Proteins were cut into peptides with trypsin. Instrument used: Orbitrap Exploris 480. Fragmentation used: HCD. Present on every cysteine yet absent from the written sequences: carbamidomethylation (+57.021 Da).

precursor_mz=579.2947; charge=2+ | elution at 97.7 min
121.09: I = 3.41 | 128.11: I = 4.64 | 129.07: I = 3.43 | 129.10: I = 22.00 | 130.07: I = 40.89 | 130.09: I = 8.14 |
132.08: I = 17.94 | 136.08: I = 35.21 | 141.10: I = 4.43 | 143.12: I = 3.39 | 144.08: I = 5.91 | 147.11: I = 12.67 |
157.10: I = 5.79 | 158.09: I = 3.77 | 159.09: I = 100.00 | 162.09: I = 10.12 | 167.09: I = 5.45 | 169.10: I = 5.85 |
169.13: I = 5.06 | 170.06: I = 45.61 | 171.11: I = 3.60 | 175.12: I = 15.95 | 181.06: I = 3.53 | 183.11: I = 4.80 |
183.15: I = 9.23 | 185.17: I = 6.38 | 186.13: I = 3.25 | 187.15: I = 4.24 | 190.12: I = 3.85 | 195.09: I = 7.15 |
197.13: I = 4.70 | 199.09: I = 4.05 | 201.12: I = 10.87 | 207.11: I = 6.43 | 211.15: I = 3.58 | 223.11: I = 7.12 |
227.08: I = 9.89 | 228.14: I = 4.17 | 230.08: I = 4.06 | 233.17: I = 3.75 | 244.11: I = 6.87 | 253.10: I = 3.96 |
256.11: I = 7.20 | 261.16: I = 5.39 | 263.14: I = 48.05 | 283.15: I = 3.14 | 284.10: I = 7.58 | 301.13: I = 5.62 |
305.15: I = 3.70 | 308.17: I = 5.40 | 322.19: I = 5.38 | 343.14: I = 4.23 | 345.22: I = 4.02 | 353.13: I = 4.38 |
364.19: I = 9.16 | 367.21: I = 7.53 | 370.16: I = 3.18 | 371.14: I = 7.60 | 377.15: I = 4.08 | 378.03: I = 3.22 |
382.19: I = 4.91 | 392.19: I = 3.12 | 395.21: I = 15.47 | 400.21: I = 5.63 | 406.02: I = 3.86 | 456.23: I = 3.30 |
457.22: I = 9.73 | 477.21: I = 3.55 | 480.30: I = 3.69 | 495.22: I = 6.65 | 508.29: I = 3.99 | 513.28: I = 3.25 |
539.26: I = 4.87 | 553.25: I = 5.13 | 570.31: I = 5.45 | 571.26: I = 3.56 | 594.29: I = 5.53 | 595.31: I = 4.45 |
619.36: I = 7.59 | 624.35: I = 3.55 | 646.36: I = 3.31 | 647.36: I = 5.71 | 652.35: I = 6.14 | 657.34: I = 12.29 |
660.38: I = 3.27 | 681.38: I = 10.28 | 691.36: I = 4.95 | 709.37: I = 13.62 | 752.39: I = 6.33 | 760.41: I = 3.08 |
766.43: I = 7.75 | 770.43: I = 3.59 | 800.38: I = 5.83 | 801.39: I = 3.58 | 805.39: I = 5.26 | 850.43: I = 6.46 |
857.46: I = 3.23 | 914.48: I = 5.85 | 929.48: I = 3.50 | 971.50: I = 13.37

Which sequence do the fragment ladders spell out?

Precursor record: m/z 579.2947 | charge 2+ | neutral mass 1156.575 Da.

y ions in order from the C-terminus, measured from water plus a proton (19.018):
y2 263.14: +244.12 = a gap that could be F + P, or L/I + M
y3 400.21: +137.07 = H
y4 457.22: +57.01 = G
y5 570.31: +113.09 = L/I
y6 657.34: +87.03 = S
y7 770.43: +113.09 = L/I
y8 857.46: +87.03 = S
y9 914.48: +57.02 = G
y10 971.50: +57.02 = G
How far from the last y ion to MH+? 186.08 = W

Here is the b series, read from the N-terminus and starting from a proton (1.007):
b2 244.11: +243.10 = a gap that could be D + K, or D + Q, or E + N, or G + W
b3 301.13: +57.02 = G

Partial sequence: WGGSLSLGH[244.12]. Each L may be isoleucine.

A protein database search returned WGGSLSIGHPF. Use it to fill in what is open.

244.12 = PF (calculated 244.121)
The whole peptide comes to 1156.567 Da, against 1156.575 measured.

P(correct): 99%
Labelled peaks: [(159.09, "imm W"), (244.11, "b2+"), (263.14, "y2+"), (301.13, "b3+"), (308.17, "int. IGH"), (370.16, "b4-H2O+"), (382.19, "y3-H2O+"), (395.21, "int. SIGH"), (400.21, "y3+"), (457.22, "y4+"), (570.31, "y5+"), (657.34, "y6+"), (770.43, "y7+"), (857.46, "y8+"), (914.48, "y9+"), (971.50, "y10+")]